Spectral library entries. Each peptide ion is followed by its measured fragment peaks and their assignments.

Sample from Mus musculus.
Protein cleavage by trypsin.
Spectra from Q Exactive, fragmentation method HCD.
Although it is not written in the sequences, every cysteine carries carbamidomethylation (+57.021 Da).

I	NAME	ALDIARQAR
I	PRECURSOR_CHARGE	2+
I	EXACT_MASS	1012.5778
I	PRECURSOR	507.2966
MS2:
72.082, 9
74.061, 2
84.045, 7 "imm. Q-NH3"
84.082, 15
85.011, 4
86.097, 37 "imm. L/I"
100.077, 2
101.072, 6 "imm. Q"
102.055, 2
110.072, 20
112.087, 4 "imm. R-NH3"
120.081, 15
129.103, 17
130.087, 12
134.993, 7
136.076, 6
143.118, 9
145.098, 5
147.113, 20
157.134, 38 "a(2)"
158.093, 2 "y(1)-NH3"
171.113, 5
173.093, 2
173.129, 13
175.120, 29 "y(1)"
185.129, 13 "b(2)"
185.165, 6
201.124, 8
210.026, 5
223.156, 5
233.166, 6
240.099, 5
251.152, 5
260.198, 4
276.167, 7
294.183, 4
300.156, 19 "b(3)"
301.183, 2 "y(5)++"
357.689, 2
357.723, 100 "y(6)++"
368.159, 2
374.216, 5 "y(3)"
375.686, 4
376.190, 6
393.224, 4
415.234, 11 "y(7)++"
457.241, 2
477.753, 2
486.288, 5
489.779, 7
490.270, 4
498.292, 5 "precursor-H2O++"
498.781, 20 "precursor-NH3++"
513.289, 5 "y(4)-NH3"
584.328, 19 "y(5)-NH3"
674.820, 4
675.320, 5
697.412, 7 "y(6)-NH3"
745.387, 2
768.435, 3 "b(7)"
811.477, 2 "a(8)"
812.439, 18 "y(7)-NH3"
813.431, 8
839.466, 5 "b(8)"
P(correct): 99%